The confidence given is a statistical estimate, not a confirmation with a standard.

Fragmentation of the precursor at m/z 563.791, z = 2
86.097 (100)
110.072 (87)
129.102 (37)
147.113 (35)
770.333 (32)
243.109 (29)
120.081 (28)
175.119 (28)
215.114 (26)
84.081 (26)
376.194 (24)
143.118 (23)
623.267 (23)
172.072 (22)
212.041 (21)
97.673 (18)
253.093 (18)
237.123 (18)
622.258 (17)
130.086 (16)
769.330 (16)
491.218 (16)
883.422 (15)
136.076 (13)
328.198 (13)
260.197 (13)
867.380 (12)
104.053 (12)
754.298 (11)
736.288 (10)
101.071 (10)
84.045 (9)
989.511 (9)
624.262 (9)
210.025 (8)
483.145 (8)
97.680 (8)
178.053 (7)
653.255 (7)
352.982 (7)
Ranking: {"HDDDIGTLLK": "50%", "HDDDLGTLLK": "50%"}
Leucine and isoleucine cannot be told apart here.
Identified fragments, taking the likeliest candidate:
86.097 (100) [immonium L/I]
110.072 (87) [immonium H]
129.102 (37) [y1-H2O+]
147.113 (35) [y1+]
770.333 (32) [unassigned]
243.109 (29) [unassigned]
120.081 (28) [unassigned]
175.119 (28) [unassigned]
215.114 (26) [unassigned]
84.081 (26) [immonium K-NH3]
376.194 (24) [unassigned]
143.118 (23) [unassigned]
623.267 (23) [unassigned]
172.072 (22) [unassigned]
212.041 (21) [unassigned]
97.673 (18) [unassigned]
253.093 (18) [b2+]
237.123 (18) [unassigned]
622.258 (17) [unassigned]
130.086 (16) [y1-NH3+]
769.330 (16) [unassigned]
491.218 (16) [unassigned]
883.422 (15) [unassigned]
136.076 (13) [unassigned]
328.198 (13) [unassigned]
260.197 (13) [y2+]
867.380 (12) [b8+]
104.053 (12) [unassigned]
754.298 (11) [b7+]
736.288 (10) [b7-H2O+]
101.071 (10) [unassigned]
84.045 (9) [unassigned]
989.511 (9) [y9+]
624.262 (9) [unassigned]
210.025 (8) [unassigned]
483.145 (8) [b4+]
97.680 (8) [unassigned]
178.053 (7) [unassigned]
653.255 (7) [b6+]
352.982 (7) [unassigned]
Probably co-isolated: GGGALFMDGGSR (2+, m/z 562.76): 172.072 is b3+ | 175.119 is y1+ | 243.109 is b4+ | 376.194 is y4+ | 491.218 is y5+ | 622.258 is y6+ | 769.330 is y7+

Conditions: The study covers Leishmania tarentolae and Trypanosoma cruzi cruzi. The protein sample was treated with trypsin for digestion. Acquisition: HCD on Q Exactive.